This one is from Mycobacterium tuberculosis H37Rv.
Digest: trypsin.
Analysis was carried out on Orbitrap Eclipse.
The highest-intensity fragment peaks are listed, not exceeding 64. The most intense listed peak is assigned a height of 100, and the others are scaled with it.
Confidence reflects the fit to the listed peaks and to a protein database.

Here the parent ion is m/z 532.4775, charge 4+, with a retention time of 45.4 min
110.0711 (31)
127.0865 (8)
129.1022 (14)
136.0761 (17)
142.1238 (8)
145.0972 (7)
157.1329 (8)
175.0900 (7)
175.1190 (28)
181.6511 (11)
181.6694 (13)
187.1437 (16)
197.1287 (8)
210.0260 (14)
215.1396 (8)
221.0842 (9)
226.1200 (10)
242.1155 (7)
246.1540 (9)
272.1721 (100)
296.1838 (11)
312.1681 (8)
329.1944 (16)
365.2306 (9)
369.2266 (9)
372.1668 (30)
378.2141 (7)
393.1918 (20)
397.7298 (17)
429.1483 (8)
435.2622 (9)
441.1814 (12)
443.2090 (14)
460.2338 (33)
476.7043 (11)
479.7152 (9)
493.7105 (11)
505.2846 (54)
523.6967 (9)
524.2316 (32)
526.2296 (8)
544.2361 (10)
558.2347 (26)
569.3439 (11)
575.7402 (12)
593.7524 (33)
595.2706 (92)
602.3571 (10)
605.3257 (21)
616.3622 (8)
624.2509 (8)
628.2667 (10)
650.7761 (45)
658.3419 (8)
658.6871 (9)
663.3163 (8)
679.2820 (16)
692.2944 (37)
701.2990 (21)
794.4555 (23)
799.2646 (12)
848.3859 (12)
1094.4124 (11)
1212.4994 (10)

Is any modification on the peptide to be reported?
Yep: oxidation on M17.

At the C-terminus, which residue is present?
Residue: arginine (R).

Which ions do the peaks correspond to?
y1 +R = 175.1190, y2 +A = 246.1540, y3 +M(+15.99) = 393.1918, y4 +M = 524.2316, y5 +A = 595.2706, b3 +AYH = 372.1668, b4 +A = 443.2090, b9^2+ = 493.7105, b10^2+ +E = 558.2347, b11^2+ +A = 593.7524, b12^2+ +N = 650.7761, b13^2+ +T = 701.2990, y3-CH4SO = 329.1944, y4-CH4SO = 460.2338, b13-H2O^2+ = 692.2944, immonium H = 110.0711, immonium Y = 136.0761

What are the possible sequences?
AYHAMSSTHEANTMAMM(+15.99)AR (0.95)

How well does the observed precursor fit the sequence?
The deviation from the calculated m/z of 532.4773 is +0.3 ppm.

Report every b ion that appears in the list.
b3, b4, b9, b10, b11, b12 and b13.

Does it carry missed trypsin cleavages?
None.

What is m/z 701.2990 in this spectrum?
m/z 701.2990 is labelled b13^2+, which refers to the first 13 residues (AYHAMSSTHEANT), charge 2+.